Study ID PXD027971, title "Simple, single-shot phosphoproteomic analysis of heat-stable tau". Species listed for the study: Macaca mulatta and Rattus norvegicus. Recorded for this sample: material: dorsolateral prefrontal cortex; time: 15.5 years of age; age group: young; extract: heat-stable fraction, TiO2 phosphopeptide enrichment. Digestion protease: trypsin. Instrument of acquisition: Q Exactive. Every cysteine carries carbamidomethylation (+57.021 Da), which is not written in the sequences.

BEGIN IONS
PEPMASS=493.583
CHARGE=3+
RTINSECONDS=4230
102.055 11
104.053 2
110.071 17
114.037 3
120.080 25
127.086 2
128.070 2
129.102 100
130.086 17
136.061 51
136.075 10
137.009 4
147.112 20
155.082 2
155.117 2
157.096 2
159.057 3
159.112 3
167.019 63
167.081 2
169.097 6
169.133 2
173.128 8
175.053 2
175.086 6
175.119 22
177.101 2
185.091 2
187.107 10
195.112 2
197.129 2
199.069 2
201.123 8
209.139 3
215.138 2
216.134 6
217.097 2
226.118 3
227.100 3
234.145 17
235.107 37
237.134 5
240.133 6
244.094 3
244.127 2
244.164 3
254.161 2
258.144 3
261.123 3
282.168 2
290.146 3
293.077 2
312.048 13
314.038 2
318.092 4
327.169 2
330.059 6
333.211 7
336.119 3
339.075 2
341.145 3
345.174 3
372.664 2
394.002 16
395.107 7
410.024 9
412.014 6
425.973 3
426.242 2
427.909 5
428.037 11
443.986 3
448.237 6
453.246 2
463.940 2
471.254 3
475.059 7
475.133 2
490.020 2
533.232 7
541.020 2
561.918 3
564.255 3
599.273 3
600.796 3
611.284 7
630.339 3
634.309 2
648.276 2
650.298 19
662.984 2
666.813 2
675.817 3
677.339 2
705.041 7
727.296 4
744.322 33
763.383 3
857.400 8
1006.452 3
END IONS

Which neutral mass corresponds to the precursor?
Taking the proton mass 1.00728 off the m/z and then multiplying by 3 gives 1477.727 Da.

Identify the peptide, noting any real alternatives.
KESKDQLSDDVSK (prob. 99%)

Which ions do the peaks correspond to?
147.112 (y1 +K), 234.145 (y2 +S), 333.211 (y3 +V), 448.237 (y4 +D), 650.298 (y6 +SD), 763.383 (y7 +L), 1006.452 (y9 +DQ), 675.817 (y12++ +ESK), 258.144 (b2 +KE), 345.174 (b3 +S), 237.134 (b4++ +K), 666.813 (b12++), 129.102 (y1-H2O), 130.086 (y1-NH3), 216.134 (y2-H2O), 240.133 (b2-H2O), 327.169 (b3-H2O), 102.055 (E immonium)

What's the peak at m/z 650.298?
The peak at m/z 650.298 is assigned to y6, which represents the last 6 residues (SDDVSK), charge 1+.

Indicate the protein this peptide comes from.
Secretogranin-2 (SCG2, F6ZTY9, Macaca mulatta), residues 297 to 309.

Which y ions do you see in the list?
y1, y2, y3, y4, y6, y7, y9 and y12.